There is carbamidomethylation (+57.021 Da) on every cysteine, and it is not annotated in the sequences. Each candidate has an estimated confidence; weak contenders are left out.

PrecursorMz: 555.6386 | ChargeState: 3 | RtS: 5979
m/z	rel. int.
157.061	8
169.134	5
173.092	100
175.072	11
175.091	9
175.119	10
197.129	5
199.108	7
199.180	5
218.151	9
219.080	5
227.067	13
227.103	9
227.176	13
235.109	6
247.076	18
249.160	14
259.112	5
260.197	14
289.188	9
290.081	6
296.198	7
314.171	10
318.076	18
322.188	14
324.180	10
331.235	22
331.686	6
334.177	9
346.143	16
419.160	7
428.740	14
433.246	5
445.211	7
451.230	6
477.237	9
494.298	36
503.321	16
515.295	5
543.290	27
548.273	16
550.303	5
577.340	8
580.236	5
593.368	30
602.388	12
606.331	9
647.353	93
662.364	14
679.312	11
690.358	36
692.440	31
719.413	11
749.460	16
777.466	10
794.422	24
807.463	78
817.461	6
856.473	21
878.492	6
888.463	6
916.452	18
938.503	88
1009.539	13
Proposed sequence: SGRLEFPEFVTLAAK
Reliability: probable, 90%
Modified residues: none
Monoisotopic mass: 1663.8934 Da
Bonds covered: 8 of 14
Measured neutral mass: 1663.894 Da
Fragment annotation: 218.15 is y2, 289.19 is y3, 503.32 is y5, 515.30 is a5, 543.29 is b5, 602.39 is y6, 662.36 is a6, 690.36 is b6, 749.46 is y7, 878.49 is y8, 888.46 is a8, 916.45 is b8

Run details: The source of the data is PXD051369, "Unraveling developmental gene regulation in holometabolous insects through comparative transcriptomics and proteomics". The sample was taken from Bombyx mori. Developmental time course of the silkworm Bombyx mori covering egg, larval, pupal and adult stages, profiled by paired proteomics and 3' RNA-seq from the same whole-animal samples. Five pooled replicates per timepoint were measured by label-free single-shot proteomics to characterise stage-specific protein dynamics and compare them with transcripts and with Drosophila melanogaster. Sample details: material: whole animal; time: pupa, day 3 post-pupation; stage: pupa. Enzyme used for proteolysis: trypsin. Spectra from Orbitrap Exploris 480, fragmentation method HCD.